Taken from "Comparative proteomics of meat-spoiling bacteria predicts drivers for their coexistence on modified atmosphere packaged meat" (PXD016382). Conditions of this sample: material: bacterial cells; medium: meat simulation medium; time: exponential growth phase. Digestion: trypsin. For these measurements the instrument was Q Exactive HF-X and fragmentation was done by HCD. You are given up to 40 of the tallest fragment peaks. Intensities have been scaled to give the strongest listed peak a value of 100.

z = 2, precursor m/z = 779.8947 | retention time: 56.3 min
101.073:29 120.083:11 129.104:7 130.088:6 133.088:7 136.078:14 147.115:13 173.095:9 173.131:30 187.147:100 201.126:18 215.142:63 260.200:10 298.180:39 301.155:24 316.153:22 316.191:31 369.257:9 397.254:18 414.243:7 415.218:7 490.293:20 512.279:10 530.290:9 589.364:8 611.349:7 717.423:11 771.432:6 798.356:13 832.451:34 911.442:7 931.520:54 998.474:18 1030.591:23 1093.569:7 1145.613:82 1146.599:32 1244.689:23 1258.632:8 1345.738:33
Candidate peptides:
  TAQLFSLSC[+57.0215]FEGAK - 99%
Modifications: carbamidomethylation on C9
Formula: C69H107N17O22S
Theoretical neutral mass: 1557.7497 Da
Mass error: +16.1 ppm
Matched intensity: 19%
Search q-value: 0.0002
Order not shown by the fragments: T1-A2, S8-A13
Marked peaks: 101.073 -> imm(Q) | 301.155 -> b3 | 201.126 -> y2-NH3 | 998.474 -> y9 | 798.356 -> y7 | 147.115 -> y1 | 120.083 -> imm(F) | 173.095 -> b2 | 1258.632 -> y11 | 129.104 -> y1-H2O | 911.442 -> y8 | 414.243 -> b4 | 130.088 -> y1-NH3